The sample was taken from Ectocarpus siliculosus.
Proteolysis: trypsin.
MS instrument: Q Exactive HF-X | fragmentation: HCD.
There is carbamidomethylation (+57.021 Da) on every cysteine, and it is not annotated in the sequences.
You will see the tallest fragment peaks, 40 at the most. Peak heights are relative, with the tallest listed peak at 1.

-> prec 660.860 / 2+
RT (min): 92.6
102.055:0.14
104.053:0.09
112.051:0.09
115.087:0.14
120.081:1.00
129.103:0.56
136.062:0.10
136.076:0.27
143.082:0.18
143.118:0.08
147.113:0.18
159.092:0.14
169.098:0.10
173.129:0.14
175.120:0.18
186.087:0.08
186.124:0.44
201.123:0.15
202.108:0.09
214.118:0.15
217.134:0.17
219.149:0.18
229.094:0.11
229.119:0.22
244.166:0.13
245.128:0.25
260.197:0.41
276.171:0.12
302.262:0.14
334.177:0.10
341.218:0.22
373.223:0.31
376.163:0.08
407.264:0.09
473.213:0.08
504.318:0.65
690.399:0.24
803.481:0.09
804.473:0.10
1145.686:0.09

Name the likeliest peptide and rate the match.
AANNFLWPFKL, probability 0.99

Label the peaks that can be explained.
| m/z | ion |
|---|---|
| 115.087 | a2 |
| 120.081 | immonium F |
| 143.082 | b2 |
| 159.092 | immonium W |
| 260.197 | y2 |
| 373.223 | internal-PFK |
| 376.163 | internal-NNF |
| 407.264 | y3 |
| 504.318 | y4 |
| 690.399 | y5 |
| 803.481 | y6 |

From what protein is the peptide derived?
60S ribosomal protein L7 (Esi_0103_0025, D8LCF0), residues 202 to 212.